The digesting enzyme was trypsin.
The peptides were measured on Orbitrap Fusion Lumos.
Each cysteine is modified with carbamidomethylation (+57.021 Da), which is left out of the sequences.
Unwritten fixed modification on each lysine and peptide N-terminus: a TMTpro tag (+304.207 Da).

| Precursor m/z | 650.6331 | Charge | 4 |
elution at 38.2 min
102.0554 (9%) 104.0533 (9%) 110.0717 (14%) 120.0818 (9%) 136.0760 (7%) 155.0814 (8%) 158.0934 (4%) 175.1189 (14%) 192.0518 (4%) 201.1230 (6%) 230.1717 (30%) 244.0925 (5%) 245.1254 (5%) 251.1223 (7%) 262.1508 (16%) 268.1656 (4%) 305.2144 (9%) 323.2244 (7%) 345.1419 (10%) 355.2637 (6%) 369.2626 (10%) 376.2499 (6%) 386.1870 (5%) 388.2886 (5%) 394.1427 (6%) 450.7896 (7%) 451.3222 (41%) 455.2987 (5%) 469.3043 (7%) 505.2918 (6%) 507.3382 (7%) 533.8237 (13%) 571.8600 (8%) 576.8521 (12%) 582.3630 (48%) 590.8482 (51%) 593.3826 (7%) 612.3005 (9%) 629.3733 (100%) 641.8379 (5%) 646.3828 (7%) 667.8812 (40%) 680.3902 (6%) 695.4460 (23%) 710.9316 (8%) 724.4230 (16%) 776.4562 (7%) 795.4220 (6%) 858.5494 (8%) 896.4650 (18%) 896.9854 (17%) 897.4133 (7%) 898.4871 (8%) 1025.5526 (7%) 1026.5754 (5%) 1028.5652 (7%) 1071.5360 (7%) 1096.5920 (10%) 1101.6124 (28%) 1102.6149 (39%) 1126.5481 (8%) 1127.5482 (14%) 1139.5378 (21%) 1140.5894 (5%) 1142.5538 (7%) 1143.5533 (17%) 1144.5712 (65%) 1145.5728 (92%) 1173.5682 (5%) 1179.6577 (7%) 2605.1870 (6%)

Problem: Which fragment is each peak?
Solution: 451.3222 y1, 582.3630 y2, 695.4460 y3, 376.2499 b1, 505.2918 b2, 469.3043 b3^2+, 533.8237 b4^2+, 590.8482 b5^2+, 667.8812 b7^2+, 724.4230 b8^2+, 646.3828 parent-NH3^4+, 268.1656 int(PGL), 345.1419 int(TQD), 612.3005 int(PGLTQD), 102.0554 imm. E, 104.0533 imm. M, 305.2144 intact tag

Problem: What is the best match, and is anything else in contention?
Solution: AEKENPGLTQDIIMK, 99%